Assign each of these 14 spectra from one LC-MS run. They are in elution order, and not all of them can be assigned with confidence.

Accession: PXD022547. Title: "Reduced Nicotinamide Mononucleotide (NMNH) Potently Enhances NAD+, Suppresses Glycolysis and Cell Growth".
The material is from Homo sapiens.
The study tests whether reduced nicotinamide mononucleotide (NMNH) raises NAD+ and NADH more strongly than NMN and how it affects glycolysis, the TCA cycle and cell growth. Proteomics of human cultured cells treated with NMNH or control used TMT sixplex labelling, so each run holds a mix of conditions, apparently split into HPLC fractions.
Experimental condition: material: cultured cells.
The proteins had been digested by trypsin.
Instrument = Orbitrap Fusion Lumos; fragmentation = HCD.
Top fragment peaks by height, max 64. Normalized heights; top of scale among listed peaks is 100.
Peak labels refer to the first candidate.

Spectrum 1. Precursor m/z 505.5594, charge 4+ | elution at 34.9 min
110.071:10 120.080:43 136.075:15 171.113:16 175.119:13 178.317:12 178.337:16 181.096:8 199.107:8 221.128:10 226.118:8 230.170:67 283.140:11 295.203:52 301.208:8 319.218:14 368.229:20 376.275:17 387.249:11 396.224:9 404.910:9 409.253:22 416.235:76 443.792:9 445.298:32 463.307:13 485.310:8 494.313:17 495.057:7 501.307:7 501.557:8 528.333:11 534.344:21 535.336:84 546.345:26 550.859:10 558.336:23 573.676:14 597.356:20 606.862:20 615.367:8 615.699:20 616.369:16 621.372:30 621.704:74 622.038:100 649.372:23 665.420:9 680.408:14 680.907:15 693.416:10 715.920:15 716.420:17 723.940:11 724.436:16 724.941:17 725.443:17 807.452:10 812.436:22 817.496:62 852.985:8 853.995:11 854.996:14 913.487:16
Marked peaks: y(10)^3 = 535.336, b(2) = 416.235, intact tag = 230.170, y(3)^2 = 295.203, b(9)^2 13C = 716.420, b(5)^2 = 494.313, b(9)^2 = 715.920, y(11)^3 = 573.676, y(1) = 175.119, b(3)^2 = 387.249, b(6)^2 = 550.859, b(4)^2 = 443.792, b(5)-18^2 = 485.310, b(1) = 301.208, p-17^4 13C = 501.557, p-17^4 = 501.307
Peptide call: [+229.1629]-AN[+0.9840]K[+229.1629]ITITNDK[+229.1629]GR (firm)
Precursor error: -0.4 ppm; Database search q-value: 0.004

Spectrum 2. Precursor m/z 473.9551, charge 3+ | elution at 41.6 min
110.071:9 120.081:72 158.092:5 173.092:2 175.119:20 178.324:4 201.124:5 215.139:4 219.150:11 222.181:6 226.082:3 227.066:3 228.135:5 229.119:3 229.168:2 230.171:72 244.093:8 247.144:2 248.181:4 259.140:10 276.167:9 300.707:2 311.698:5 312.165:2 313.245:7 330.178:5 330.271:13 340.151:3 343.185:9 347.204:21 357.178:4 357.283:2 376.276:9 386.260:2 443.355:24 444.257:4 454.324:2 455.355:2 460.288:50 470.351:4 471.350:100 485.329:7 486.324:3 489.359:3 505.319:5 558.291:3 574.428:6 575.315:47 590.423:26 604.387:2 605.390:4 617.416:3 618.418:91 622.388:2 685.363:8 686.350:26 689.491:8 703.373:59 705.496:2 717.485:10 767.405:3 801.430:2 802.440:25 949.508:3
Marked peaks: b(2) = 471.350, b(3) = 618.418, intact tag = 230.171, Imm-F = 120.081, y(6) = 703.373, y(4) = 460.288, y(5) = 575.315, y(6)-17 = 686.350, a(3) = 590.423, y(7) = 802.440, a(2) = 443.355, y(3) = 347.204, y(1) = 175.119, a(1) = 330.271, int. FV-28 = 219.150, y(2)-17 = 259.140, b(4) = 717.485, y(2) = 276.167, y(6)-18^2 = 343.185, int. QD = 244.093, y(6)-18 = 685.363, a(4) = 689.491, int. DL-28 = 201.124, y(3)-17 = 330.178, y(1)-17 = 158.092, int. VQ = 228.135, int. QDL = 357.178, int. DL = 229.119, y(8) = 949.508, y(5)-17 = 558.291, b(2)-17 = 454.324, b(3)-18^2 = 300.707, int. AT = 173.092, int. FV = 247.144
Peptide call: K[+229.1629]LFVQDLATR (good); else [+229.1629]-KLFVQDLATR (speculative)
Precursor error: -1.0 ppm; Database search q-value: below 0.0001

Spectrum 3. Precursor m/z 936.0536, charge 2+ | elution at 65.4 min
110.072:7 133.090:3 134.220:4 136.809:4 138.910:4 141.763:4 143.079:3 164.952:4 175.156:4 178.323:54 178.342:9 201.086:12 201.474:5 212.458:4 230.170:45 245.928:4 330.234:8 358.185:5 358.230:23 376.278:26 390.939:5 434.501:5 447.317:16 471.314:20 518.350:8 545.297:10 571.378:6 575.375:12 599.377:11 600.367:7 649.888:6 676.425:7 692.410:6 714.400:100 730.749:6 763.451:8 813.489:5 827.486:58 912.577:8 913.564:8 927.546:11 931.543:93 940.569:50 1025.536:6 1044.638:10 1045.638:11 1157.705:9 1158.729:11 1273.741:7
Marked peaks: b(5) = 714.400, y(8) = 931.543, b(6) = 827.486, b(7) = 940.569, intact tag = 230.170, y(1) = 376.278, b(2) = 358.230, b(3) = 471.314, y(2) = 447.317, y(4) = 575.375, p-17^2 = 927.546, b(4) = 599.377, y(9) 13C = 1045.638, y(9) = 1044.638, y(10) = 1157.705, y(6) = 763.451, a(2) = 330.234, a(7) = 912.577, y(3) = 518.350, y(5) = 676.425, a(4) = 571.378
Peptide call: [+229.1629]-GALQN[+0.9840]IIPASTGAAK[+229.1629] (good); else [+229.1629]-GALQ[+0.9840]NIIPASTGAAK[+229.1629] (speculative)
Precursor error: -0.2 ppm; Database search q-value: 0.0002

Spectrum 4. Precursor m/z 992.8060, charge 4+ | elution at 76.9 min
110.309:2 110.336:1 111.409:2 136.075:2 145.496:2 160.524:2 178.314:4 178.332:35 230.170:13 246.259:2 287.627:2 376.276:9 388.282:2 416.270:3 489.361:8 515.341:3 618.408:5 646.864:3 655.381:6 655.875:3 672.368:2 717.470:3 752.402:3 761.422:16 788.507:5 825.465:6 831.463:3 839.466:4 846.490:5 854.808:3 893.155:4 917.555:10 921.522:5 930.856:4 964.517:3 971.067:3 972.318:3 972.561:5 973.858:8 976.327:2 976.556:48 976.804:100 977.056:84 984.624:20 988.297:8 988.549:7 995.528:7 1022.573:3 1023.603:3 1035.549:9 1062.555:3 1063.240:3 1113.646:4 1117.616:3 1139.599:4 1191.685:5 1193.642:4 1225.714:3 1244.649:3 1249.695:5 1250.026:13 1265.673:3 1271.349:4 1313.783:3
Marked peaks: p-64^4 13C = 976.804, p-64^4 13C2 = 977.056, p-64^4 = 976.556, y(7) = 984.624, b(12)^2 = 761.422, intact tag = 230.170, y(12)^2 = 917.555, y(1) = 376.276, p-17^4 = 988.297, y(2) = 489.361, p-17^4 13C = 988.549, b(10)^2 = 655.381, y(3) = 618.408, y(5) = 788.507, b(6) = 846.490, b(14)^2 = 839.466, b(10)-17^2 = 646.864, y(10) = 1313.783, y(14)^2 = 1023.603, b(3) = 515.341, b(2) = 416.270, y(4) = 717.470, Imm-Y = 136.075, a(2) = 388.282
Peptide call: [+229.1629]-SVVLMSHLGRPDGVPM[+15.9949]PDK[+229.1629]YSLEPVAVELK[+229.1629] selected as M+1 (good)
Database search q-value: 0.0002

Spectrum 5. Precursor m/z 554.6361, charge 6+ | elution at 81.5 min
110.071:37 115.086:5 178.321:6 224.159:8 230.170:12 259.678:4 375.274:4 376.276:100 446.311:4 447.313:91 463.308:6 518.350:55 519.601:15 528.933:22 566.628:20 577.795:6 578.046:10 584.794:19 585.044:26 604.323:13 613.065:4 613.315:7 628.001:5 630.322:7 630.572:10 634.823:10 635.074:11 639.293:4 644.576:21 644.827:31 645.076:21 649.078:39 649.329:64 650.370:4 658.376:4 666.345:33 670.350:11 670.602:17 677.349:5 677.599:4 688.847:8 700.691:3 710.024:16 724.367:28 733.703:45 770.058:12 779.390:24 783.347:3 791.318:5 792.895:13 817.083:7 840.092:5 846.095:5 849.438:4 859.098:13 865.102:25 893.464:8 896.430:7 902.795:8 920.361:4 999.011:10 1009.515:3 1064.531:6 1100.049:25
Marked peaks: y(1) = 376.276, y(2) = 447.313, y(3) = 518.350, b(17)^3 = 733.703, Imm-H = 110.071, b(15)^3 = 666.345, b(10)^2 = 724.367, b(21)^3 = 865.102, b(17)^2 = 1100.049, b(18)^3 = 779.390, b(11)^3 = 528.933, b(12)^3 = 566.628, b(16)^3 = 710.024, b(13)^3 = 604.323, b(11)^2 = 792.895, intact tag = 230.170, b(15)^2 = 999.011, b(9)^2 = 688.847, y(2)^2 = 224.159, b(22)^3 = 902.795, b(19)^3 = 817.083, b(16)^2 = 1064.531, b(6) = 791.318, b(14)^3 = 628.001, b(20)^3 = 846.095, b(7) = 920.361, y(3)^2 = 259.678, b(12)^2 = 849.438
Peptide call: MREVC[+57.0215]DEVK[+229.1629]AHLLADMAHISGLVAAK[+229.1629] (firm)
Precursor error: -1.1 ppm; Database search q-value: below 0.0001

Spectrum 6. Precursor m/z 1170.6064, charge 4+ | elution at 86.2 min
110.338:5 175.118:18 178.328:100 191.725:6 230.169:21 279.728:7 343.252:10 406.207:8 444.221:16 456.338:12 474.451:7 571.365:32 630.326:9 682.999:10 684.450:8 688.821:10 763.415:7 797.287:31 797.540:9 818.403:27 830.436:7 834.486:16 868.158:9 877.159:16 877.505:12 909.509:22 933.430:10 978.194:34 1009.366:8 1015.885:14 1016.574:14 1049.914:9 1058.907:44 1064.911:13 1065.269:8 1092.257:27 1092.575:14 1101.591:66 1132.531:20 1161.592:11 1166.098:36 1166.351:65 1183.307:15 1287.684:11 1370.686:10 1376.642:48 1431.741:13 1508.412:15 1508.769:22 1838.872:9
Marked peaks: b(23)^3 = 1101.591, p-17^4 13C = 1166.351, y(13) = 1376.642, b(22)^3 = 1058.907, p-17^4 = 1166.098, b(20)^3 = 978.194, b(3) = 571.365, y(8) = 818.403, b(12)^2 = 909.509, intact tag = 230.169, y(11) = 1132.531, y(1) = 175.118, y(4) = 444.221, b(17)^3 = 877.159, b(21)^3 = 1015.885, b(2) = 456.338, b(28)^3 = 1287.684, y(13)^2 = 688.821, y(9) = 933.430, b(1) = 343.252, y(6) = 630.326, b(5) = 797.540, b(4) = 684.450
Peptide call: [+229.1629]-ILDILGETC[+57.0215]K[+229.1629]SEPVK[+229.1629]EESSELEQPFAQDTSSVGPDR selected as M+1 (good)
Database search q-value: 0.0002

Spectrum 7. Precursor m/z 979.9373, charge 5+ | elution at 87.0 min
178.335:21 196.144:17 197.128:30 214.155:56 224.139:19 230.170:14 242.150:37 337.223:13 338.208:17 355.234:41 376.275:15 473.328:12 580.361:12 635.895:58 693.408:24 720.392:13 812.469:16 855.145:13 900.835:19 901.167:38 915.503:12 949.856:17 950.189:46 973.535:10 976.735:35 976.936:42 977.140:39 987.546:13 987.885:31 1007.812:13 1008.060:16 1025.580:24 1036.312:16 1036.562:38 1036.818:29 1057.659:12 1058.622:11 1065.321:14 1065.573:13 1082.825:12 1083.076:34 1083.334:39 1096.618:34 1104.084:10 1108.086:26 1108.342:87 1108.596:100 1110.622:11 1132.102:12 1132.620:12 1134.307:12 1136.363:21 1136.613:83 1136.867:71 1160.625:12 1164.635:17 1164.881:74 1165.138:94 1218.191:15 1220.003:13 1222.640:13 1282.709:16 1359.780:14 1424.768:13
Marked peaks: b(10)-17 = 1108.596, y(9)^2 = 635.895, a(2) = 214.155, y(20)^3 13C = 950.189, b(3) = 355.234, y(19)^3 13C = 901.167, b(2) = 242.150, y(21)^3 13C = 987.885, y(10)^2 = 693.408, b(2)-18 = 224.139, y(19)^3 = 900.835, y(20)^3 = 949.856, b(3)-17 = 338.208, y(1) = 376.275, intact tag = 230.170, y(21)^3 = 987.546, b(3)-18 = 337.223, b(11)-17 = 1222.640, y(18)^3 = 855.145, b(28)^3 = 1132.620, y(7) = 1057.659, y(15)^2 = 1110.622
Peptide call: QLLLTADDRVNPC[+57.0215]IGGVILFHETLYQK[+229.1629]ADDGRPFPQVIK[+229.1629] (good)
Precursor error: -1.5 ppm; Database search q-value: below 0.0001

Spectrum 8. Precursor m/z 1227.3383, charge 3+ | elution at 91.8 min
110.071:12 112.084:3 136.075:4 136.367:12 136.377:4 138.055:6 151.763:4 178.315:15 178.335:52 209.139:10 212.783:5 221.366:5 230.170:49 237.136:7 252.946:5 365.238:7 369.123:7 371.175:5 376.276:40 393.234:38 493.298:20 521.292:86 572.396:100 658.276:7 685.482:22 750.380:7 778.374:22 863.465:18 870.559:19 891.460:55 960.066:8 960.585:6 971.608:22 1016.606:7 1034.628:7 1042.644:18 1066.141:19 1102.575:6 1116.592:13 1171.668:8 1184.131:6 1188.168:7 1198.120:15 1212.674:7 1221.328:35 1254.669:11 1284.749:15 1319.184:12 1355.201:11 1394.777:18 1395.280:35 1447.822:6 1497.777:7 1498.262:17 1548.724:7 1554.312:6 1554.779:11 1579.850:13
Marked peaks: y(3) = 572.396, b(2) = 521.292, b(5) = 891.460, intact tag = 230.170, y(1) = 376.276, b(1) = 393.234, y(21)^2 13C = 1395.280, p-17^3 = 1221.328, y(7) = 971.608, b(4) = 778.374, y(4) = 685.482, a(2) = 493.298, y(6) = 870.559, y(15)^2 = 1066.141, a(5) = 863.465, y(21)^2 = 1394.777, y(8) = 1042.644, b(16)^2 = 1198.120, b(15)^2 = 1116.592, y(24)^2 = 1579.850, b(18)^2 = 1319.184, b(17)^2 = 1254.669, y(13)^2 = 960.066, b(11) = 1548.724, y(17)^2 = 1188.168, y(14)^2 = 1016.606, a(1) = 365.238, a(4) = 750.380, b(22)^2 = 1497.777, y(11) = 1447.822, b(23)^2 = 1554.312, int. PC[+57.0215]L = 371.175, Imm-Y = 136.075
Peptide call: [+229.1629]-YQPC[+57.0215]LPSTQEDVINK[+229.1629]YLEATGQLPVK[+229.1629] selected as M+1 (firm)
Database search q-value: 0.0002

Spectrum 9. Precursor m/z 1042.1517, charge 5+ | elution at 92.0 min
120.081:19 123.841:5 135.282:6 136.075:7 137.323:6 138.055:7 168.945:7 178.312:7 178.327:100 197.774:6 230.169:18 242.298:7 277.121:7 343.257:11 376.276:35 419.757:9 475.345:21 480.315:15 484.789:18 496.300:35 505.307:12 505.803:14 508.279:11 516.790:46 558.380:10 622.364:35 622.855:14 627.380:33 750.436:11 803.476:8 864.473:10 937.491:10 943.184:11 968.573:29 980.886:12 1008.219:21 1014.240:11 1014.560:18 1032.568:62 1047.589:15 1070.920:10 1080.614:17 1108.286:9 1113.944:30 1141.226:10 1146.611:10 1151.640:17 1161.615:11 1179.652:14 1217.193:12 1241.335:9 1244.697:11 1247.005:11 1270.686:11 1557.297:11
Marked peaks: y(7) = 1032.568, y(7)^2 = 516.790, y(1) = 376.276, b(9)^2 = 622.364, b(7)-18^2 = 496.300, b(3) = 627.380, y(7)-64 = 968.573, y(2) = 475.345, Imm-F = 120.081, y(7)-64^2 = 484.789, intact tag = 230.169, b(2) = 480.315, b(7)^2 13C = 505.803, b(7)^2 = 505.307, y(4) = 750.436, b(1) = 343.257, y(8) = 1161.615, y(7)-17^2 = 508.279, y(3)-64 = 558.380, y(5) = 864.473, int. FE = 277.121, Imm-Y = 136.075
Peptide call: [+229.1629]-IHFPLATYAPVISAEK[+229.1629]AYHEQLTVAEITNAC[+57.0215]FEPANQM[+15.9949]VK[+229.1629] selected as M+1 (good)
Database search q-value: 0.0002

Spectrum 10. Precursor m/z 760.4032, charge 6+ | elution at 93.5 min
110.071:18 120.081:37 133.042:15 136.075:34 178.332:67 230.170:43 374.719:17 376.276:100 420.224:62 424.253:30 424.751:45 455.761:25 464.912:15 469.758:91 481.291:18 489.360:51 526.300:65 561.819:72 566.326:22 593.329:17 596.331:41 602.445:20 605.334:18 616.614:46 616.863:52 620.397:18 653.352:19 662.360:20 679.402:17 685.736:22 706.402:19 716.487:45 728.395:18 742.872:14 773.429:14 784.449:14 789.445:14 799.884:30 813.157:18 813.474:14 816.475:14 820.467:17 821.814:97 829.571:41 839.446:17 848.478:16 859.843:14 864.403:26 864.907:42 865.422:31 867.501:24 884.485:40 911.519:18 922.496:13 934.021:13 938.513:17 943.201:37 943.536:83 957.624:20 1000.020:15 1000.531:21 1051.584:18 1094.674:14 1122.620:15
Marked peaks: y(1) = 376.276, b(6)^2 = 469.758, y(20)^3 13C = 943.536, b(8)^2 = 561.819, b(7)^2 = 526.300, b(5)^2 = 420.224, y(2) = 489.360, y(4) = 716.487, intact tag = 230.170, b(13)^2 13C = 864.907, b(9)-18^2 = 596.331, y(5) = 829.571, y(13)^2 = 884.485, y(20)^3 = 943.201, Imm-Y = 136.075, b(12)^2 = 799.884, b(13)^2 = 864.403, b(3) = 566.326, y(3) = 602.445, y(6) = 957.624, b(10)^2 = 662.360, b(10)-18^2 = 653.352, int. YVK[+229.1629] = 620.397, Imm-H = 110.071, b(9)^2 = 605.334, b(7) = 1051.584, b(6) = 938.513, b(5) = 839.446, Imm-C(cam) = 133.042, b(8) = 1122.620, y(11)^2 = 784.449, y(14)^2 = 934.021
Peptide call: [+229.1629]-QAHLC[+57.0215]VLASNC[+57.0215]DEPMYVK[+229.1629]LVEALC[+57.0215]AEHQINLIK[+229.1629] selected as M+3 (fair); else [+229.1629]-QAHLC[+57.0215]VLASN[+0.9840]C[+57.0215]DEPMYVK[+229.1629]LVEALC[+57.0215]AEHQINLIK[+229.1629] selected as M+2 (speculative)

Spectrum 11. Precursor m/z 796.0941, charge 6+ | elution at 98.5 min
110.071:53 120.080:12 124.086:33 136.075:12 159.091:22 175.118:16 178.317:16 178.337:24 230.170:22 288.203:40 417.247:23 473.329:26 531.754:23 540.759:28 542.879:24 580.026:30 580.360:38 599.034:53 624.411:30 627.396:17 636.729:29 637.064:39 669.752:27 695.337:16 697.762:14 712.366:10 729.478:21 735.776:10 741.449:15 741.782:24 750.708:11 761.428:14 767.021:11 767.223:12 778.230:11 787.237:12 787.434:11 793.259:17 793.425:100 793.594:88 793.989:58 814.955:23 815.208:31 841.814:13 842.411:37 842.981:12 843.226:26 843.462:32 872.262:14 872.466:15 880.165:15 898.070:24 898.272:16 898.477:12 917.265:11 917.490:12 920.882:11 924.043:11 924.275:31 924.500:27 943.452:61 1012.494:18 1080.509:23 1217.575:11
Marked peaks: y(7) = 943.452, Imm-H = 110.071, y(2) = 288.203, y(6) = 842.411, b(7)^2 = 624.411, y(8)^2 = 540.759, b(14)^3 = 669.752, b(6)^2 = 542.879, b(16)^3 13C = 741.782, y(8)-18^2 = 531.754, y(3) = 417.247, y(8) = 1080.509, intact tag = 230.170, Imm-W = 159.091, b(9)^2 = 729.478, p-17^6 = 793.259, y(5) = 695.337, y(1) = 175.118, b(19)^3 = 880.165, b(16)^3 = 741.449, b(18)^3 = 841.814, Imm-Y = 136.075, Imm-F = 120.080, y(9) = 1217.575
Peptide call: [+229.1629]-GILTLK[+229.1629]YPIEHGIITNWDDMEK[+229.1629]IWHHTFYN[+0.9840]ELR (firm)
Precursor error: -0.7 ppm; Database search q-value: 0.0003

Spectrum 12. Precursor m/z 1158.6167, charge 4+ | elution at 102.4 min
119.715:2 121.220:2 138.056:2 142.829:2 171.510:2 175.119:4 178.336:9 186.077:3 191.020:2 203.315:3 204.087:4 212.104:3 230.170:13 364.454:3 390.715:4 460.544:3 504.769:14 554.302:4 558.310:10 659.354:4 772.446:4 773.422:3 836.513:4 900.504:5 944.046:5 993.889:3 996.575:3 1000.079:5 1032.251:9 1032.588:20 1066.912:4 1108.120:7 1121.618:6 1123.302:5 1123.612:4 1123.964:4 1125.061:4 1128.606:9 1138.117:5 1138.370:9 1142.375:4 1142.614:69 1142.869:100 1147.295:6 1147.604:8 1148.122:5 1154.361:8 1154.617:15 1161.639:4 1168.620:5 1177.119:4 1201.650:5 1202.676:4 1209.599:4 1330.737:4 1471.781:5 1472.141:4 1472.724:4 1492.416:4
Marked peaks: b(21)^3 13C = 1032.588, intact tag = 230.170, b(3) = 558.310, b(21)^3 = 1032.251, b(8) = 1128.606, b(16)^2 = 1108.120, b(14)^2 = 1000.079, b(11) = 1471.781, b(6) = 900.504, y(1) = 175.119, b(4) = 659.354, y(15)-64 = 1472.724, p-64^4 = 1142.375, b(5) = 772.446, b(7)-17 = 996.575, b(20)^3 = 993.889
Peptide call: [+229.1629]-VNDTIQIDLETGK[+229.1629]ITDFIK[+229.1629]FDTGNLC[+57.0215]M[+15.9949]VTGGANLGR selected as M+1 (good)
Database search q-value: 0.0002

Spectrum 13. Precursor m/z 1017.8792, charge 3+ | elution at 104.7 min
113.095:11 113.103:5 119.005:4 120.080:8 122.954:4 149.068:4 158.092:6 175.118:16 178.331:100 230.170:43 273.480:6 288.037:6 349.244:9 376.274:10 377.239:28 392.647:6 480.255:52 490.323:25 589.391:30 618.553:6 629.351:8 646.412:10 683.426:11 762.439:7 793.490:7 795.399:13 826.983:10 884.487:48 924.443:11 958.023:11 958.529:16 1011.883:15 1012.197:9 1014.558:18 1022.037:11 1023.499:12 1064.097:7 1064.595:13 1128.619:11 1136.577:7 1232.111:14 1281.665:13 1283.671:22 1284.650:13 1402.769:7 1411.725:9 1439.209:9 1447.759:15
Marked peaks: y(4) = 480.255, b(12)^2 = 884.487, intact tag = 230.170, b(3) = 589.391, b(1) = 377.239, b(2) = 490.323, y(11) = 1283.671, b(14)^2 = 1014.558, y(1) = 175.118, b(13)^2 13C = 958.529, p-17^3 = 1011.883, y(7) = 795.399, b(15)^2 13C = 1064.595, y(9) = 1023.499, b(13)^2 = 958.023, y(8) = 924.443, b(8)^2 = 683.426, b(16)^2 = 1128.619, y(16)^2 = 1022.037, b(11)^2 = 826.983, b(4) = 646.412, a(1) = 349.244, Imm-F = 120.080, b(15)^2 = 1064.097, b(5) = 793.490, y(1)-17 = 158.092
Peptide call: [+229.1629]-FLVGFTNK[+229.1629]GTEDFIVESLDASFR selected as M+1 (firm)
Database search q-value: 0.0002

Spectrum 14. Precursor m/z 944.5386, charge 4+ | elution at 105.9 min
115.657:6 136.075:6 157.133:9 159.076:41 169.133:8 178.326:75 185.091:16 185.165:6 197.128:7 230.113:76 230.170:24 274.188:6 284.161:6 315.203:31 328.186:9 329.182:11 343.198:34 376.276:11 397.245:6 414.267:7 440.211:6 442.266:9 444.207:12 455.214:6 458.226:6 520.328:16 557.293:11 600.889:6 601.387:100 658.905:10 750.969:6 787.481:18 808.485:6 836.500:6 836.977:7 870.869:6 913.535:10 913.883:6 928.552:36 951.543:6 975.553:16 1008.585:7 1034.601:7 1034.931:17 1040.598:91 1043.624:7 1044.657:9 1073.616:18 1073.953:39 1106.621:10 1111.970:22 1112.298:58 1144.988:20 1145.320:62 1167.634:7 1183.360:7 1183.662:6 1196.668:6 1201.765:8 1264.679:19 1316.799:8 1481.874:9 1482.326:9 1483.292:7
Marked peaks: y(8)^2 = 601.387, y(27)^3 = 1040.598, b(3) = 230.113, y(30)^3 13C = 1145.320, y(29)^3 13C = 1112.298, b(2) = 159.076, y(28)^3 13C = 1073.953, y(15)^2 = 928.552, b(4) = 343.198, a(4) = 315.203, intact tag = 230.170, y(29)^3 = 1111.970, y(30)^3 = 1144.988, y(28)^3 = 1073.616, y(6) = 787.481, y(3) = 520.328, b(6) = 557.293, y(1) = 376.276, y(9)^2 = 658.905, b(5) = 442.266, int. IVD = 328.186, y(9) = 1316.799, y(8) = 1201.765, int. VP-28 = 169.133, int. VP = 197.128, y(11)^2 = 750.969, y(13)^2 = 836.500
Peptide call: TGAIVDVPVGEELLGRVVDALGNAIDGK[+229.1629]GPIGSK[+229.1629] (good)
Precursor error: -1.2 ppm; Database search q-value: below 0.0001